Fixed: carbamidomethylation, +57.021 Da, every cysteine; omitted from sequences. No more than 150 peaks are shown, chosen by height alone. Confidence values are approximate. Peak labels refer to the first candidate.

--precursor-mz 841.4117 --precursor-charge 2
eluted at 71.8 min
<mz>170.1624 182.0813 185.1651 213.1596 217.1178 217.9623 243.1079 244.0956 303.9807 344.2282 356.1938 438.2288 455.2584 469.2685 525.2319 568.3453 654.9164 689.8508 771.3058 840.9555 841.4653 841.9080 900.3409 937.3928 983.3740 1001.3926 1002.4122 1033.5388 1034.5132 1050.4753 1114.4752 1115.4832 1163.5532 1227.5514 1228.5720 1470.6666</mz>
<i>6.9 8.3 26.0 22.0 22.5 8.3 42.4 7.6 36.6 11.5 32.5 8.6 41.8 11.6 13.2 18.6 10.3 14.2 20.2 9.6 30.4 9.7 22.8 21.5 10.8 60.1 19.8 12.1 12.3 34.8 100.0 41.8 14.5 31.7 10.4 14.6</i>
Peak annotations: 525.2319 y5, 771.3058 y7, 900.3409 y8, 1001.3926 y9, 1114.4752 y10, 1227.5514 y11, 213.1596 b2, 455.2584 b4, 568.3453 b5, 217.1178 y2-NH3, 937.3928 y9-CH4SO, 983.3740 y9-H2O, 1050.4753 y10-CH4SO, 1163.5532 y11-CH4SO, 438.2288 b4-NH3, 185.1651 a2, 243.1079 internal-NQ, 356.1938 internal-INQ, 1115.4832 y10 M+1
Plausible peptides:
1. VINQILTEMDGM(ox)SSK - 95%
PTMs: oxidation on M12
Bond coverage: 7 of 14
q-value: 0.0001
From protein: Transitional endoplasmic reticulum ATPase (vcp, Q7ZU99)
Protein positions: 600-614
Species: Danio rerio
Measured neutral mass: 1680.809 Da
Residues the ladder does not order: V1-I2, N3-Q4, M9-D10, G11-K15

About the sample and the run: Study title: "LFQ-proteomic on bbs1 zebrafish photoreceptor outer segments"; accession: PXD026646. The sample under study is from Danio rerio. The sample: material: photoreceptor outer segments (retina); genotype: bbs1 knockout; time: adult, 5 months; extract: sucrose gradient enriched outer segments. Enzymatic digestion was performed using trypsin. The instrument was Q Exactive HF, and the fragmentation method was HCD.